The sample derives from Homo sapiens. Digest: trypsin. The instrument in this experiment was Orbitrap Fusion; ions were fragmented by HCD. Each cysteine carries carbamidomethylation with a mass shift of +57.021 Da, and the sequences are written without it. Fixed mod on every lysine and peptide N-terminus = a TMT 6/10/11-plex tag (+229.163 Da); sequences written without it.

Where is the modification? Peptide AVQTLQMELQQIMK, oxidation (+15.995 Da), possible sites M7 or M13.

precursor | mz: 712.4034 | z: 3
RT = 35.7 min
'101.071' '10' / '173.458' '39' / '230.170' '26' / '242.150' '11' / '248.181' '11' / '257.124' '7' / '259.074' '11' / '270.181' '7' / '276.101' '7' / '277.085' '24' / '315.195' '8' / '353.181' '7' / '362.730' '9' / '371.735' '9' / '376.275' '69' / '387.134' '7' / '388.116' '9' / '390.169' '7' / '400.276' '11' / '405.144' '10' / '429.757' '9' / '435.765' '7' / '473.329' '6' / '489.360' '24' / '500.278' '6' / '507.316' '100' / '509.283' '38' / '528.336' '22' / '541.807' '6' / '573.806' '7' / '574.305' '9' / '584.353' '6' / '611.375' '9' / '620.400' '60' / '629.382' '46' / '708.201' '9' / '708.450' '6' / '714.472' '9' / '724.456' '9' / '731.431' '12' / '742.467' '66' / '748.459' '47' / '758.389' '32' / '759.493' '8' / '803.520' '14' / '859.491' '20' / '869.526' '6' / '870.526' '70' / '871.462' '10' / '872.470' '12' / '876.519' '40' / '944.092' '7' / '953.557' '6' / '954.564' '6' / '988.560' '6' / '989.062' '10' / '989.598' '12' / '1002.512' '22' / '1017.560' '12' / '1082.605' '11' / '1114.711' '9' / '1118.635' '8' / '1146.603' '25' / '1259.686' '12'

The modification is located at M7, i.e. AVQTLQM(ox)ELQQIMK. y2+ at 507.316, y3+ at 620.400 and y4+ at 748.459 can be explained by M7 but not by M13.

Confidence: very strong
Peak labels:
507.316 y2+
870.526 b6+
376.275 y1+
742.467 b5+
620.400 y3+
748.459 y4+
629.382 b4+
876.519 y5+
230.170 whole tag
1146.603 b8+
277.085 internal-M(ox)E
528.336 b3+
859.491 y5-NH3+
989.598 y6+
731.431 y4-NH3+
1017.560 b7+
1259.686 b9+
400.276 b2+
242.150 internal-LQ
259.074 internal-M(ox)E-H2O
1082.605 b8-CH4SO+
101.071 immonium Q
405.144 internal-QM(ox)E
611.375 b4-H2O+
724.456 b5-H2O+
714.472 a5+
1118.635 y7+
390.169 internal-M(ox)EL
257.124 internal-QQ
387.134 internal-QM(ox)E-H2O
276.101 internal-QM(ox)
954.564 b7-CH4SO+ iso1
953.557 b7-CH4SO+